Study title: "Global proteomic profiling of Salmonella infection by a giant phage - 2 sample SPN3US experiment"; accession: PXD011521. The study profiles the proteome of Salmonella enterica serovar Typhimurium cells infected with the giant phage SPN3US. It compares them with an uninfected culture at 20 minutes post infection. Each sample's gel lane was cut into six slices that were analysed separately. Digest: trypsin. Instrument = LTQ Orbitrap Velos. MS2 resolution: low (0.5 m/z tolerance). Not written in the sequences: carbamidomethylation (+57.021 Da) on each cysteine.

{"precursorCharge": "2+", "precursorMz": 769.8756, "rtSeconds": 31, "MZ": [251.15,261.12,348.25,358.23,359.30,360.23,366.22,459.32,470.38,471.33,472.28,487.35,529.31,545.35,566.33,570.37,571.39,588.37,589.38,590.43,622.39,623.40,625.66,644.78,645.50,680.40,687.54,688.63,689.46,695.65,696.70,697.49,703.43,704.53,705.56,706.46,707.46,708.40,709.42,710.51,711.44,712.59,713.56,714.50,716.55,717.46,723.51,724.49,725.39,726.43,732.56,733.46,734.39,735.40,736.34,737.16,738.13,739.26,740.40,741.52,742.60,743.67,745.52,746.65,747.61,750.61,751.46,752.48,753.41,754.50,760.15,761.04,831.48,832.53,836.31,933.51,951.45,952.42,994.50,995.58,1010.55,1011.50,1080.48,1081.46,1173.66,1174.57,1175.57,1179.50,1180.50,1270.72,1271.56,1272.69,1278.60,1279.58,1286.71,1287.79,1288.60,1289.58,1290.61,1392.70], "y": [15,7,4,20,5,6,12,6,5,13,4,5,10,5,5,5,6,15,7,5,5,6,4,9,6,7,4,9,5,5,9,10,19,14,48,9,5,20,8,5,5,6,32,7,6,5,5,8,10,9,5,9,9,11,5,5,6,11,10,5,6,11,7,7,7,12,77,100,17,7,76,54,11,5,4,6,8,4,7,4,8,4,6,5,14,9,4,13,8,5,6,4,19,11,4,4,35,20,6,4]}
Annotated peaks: none
ID: not identified
Neutral mass: 1537.737 Da